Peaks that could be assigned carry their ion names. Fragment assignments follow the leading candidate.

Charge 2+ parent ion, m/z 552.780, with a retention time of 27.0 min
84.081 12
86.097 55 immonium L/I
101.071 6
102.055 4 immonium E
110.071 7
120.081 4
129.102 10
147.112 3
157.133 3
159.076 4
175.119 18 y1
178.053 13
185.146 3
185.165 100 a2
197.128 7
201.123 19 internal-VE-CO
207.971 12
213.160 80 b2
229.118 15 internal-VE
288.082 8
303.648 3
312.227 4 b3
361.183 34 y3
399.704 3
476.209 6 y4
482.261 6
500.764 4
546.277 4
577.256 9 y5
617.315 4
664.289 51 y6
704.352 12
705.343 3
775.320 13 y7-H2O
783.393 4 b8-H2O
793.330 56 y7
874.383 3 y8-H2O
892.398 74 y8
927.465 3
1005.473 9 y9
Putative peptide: VLVESTDGER
Assignment confidence: firm, 99%
Mods: none
Formula: C45H77N13O19
Theoretical neutral mass: 1103.5459 Da
Backbone bonds with an ion: 8 of 9
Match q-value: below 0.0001
From protein: Citramalate synthase (RAM_08620, A0A9R0U727)
Residues: 494-503
Organism: Amycolatopsis mediterranei
Precursor neutral mass: 1103.545 Da
Order taken from the database: G8-E9

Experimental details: Species sampled: Amycolatopsis mediterranei S699. The sample: material: cells. Protease for the digest: trypsin. Which instrument? Q Exactive.